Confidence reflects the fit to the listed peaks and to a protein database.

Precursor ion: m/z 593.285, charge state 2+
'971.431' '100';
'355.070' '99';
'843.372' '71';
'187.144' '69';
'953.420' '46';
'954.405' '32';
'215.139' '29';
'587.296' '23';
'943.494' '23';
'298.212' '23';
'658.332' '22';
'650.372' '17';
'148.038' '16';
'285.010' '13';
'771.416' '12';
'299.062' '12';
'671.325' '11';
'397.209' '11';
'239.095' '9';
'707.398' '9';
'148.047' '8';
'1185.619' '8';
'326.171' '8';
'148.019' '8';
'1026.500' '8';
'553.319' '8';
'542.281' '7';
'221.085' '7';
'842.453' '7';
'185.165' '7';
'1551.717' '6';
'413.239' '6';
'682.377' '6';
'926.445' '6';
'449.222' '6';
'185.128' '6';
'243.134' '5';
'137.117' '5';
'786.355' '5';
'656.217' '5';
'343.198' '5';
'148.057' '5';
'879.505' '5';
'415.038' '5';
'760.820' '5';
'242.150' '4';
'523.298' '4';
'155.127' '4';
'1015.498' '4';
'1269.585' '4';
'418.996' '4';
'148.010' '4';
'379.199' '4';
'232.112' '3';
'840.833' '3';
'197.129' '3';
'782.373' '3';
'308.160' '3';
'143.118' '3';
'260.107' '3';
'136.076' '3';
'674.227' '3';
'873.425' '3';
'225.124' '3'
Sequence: TIQGDEEDLR(+10.01) [0.99]
Modified residues: a heavy SILAC label on R10 | Calculated monoisotopic mass: 1184.5549 Da | Protein match: Alpha-soluble NSF attachment protein (NAPA, P54920) | Taxon: Homo sapiens | Stretches of unproven order: T1-I2
Peak identities:
  185.128 y1
  187.144 a2
  197.129 b2-H2O
  215.139 b2
  242.150 int. IQ
  298.212 y2
  326.171 b3-NH3
  343.198 b3
  413.239 y3
  542.281 y4
  671.325 y5
  786.355 y6
  843.372 y7
  953.420 y8-H2O
  954.405 y8-NH3
  971.431 y8

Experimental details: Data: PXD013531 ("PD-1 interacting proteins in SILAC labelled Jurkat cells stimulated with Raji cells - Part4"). The sample comes from Homo sapiens. The sample: strain: Jurkat T cells with heavy-labelled Raji B cells; material: PD-1-OST affinity-purified complexes from cell lysate; extract: Strep-Tactin affinity purification. The digest was prepared with trypsin. Which instrument? Orbitrap Fusion Lumos. Fragment peaks have been charge-reduced to 1+ wherever their charge could be determined.